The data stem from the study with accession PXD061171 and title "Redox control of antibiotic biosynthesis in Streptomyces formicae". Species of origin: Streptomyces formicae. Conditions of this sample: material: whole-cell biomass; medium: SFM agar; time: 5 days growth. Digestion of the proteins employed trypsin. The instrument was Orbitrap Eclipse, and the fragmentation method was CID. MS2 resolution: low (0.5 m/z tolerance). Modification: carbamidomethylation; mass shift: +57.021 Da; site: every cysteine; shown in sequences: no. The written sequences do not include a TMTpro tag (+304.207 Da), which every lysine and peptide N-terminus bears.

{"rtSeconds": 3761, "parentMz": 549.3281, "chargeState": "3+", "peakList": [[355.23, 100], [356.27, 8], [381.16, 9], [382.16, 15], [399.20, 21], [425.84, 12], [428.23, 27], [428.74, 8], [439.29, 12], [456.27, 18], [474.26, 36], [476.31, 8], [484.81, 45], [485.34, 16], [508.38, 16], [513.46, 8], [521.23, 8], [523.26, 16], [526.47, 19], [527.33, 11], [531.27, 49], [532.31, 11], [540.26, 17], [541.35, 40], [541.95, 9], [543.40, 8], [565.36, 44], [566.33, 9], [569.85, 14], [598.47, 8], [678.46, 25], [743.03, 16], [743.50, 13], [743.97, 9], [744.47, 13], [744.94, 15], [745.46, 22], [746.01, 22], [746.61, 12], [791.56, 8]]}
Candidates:
1. VPGHCLLGGK: 0.99
Modifications: only the fixed ones
Elemental formula: C61[13C]14H126N16[15N]4O18S
Theoretical neutral mass: 1644.9631 Da
Backbone bonds with an ion: 5 of 9
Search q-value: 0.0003
Source protein: Butyryl-CoA dehydrogenase (KY5_0343c, A0A291Q0U5)
Organism: Streptomyces formicae
Precursor neutral mass: 1644.962 Da
Residues the ladder does not order: V1-C5
Matched peaks:
b5^2 428.23
b6^2 484.81
y2 508.38
b3-H2O 540.26
b7^2 541.35
y3 565.36
y3 13C 566.33
b8^2 569.85
b9^2 598.47
y4 678.46
y5 791.56